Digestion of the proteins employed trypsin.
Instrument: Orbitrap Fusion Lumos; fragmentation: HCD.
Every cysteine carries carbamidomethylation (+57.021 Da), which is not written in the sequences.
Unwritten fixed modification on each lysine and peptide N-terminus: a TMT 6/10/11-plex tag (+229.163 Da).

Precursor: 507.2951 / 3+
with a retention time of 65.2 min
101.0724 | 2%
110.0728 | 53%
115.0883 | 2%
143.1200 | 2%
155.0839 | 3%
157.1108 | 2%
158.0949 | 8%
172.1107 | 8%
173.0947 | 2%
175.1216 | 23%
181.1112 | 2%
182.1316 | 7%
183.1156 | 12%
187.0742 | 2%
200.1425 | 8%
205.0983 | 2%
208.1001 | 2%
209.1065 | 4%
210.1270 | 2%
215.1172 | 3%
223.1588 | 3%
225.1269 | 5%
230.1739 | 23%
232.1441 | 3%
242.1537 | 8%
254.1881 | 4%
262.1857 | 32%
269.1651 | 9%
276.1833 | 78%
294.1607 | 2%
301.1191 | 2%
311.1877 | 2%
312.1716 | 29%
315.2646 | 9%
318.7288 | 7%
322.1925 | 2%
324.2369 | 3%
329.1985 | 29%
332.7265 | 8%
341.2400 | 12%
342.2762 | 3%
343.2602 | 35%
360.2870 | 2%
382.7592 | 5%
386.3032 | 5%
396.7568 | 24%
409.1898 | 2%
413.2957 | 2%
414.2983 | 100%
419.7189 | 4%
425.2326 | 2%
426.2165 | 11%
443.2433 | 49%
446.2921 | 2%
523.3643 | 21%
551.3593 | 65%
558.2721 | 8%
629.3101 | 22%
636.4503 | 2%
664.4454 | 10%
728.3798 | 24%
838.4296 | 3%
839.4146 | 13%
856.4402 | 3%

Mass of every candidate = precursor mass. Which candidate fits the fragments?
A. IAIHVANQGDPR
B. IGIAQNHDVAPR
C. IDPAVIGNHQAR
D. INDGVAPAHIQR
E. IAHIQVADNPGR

Choose E, IAHIQVADNPGR. Compare the matched b and y ions: 6 for A, 3 for B, 2 for C, 2 for D and 16 for E.

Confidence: very high
Labelled peaks: y1+ at 175.1216; y2+ at 232.1441; y3+ at 329.1985; y4+ at 443.2433; y5+ at 558.2721; y6+ at 629.3101; y7+ at 728.3798; y8+ at 856.4402; b1+ at 343.2602; b2+ at 414.2983; b3+ at 551.3593; b3++ at 276.1833; b4+ at 664.4454; b4++ at 332.7265; b5++ at 396.7568; b6++ at 446.2921; y1-H2O+ at 157.1108; y1-NH3+ at 158.0949; y2-NH3+ at 215.1172; y3-H2O+ at 311.1877; y3-NH3+ at 312.1716; y4-H2O+ at 425.2326; y4-NH3+ at 426.2165; y8-H2O+ at 838.4296; y8-NH3+ at 839.4146; y8-H2O++ at 419.7189; a1+ at 315.2646; a2+ at 386.3032; a3+ at 523.3643; a4+ at 636.4503; internal-PG at 155.0839; internal-AH-CO at 181.1112; internal-AD at 187.0742; internal-AH at 209.1065; internal-IQ at 242.1537; internal-ADN at 301.1191; internal-AHI at 322.1925; Imm-Q at 101.0724; Imm-H at 110.0728; cleaved tag at 230.1739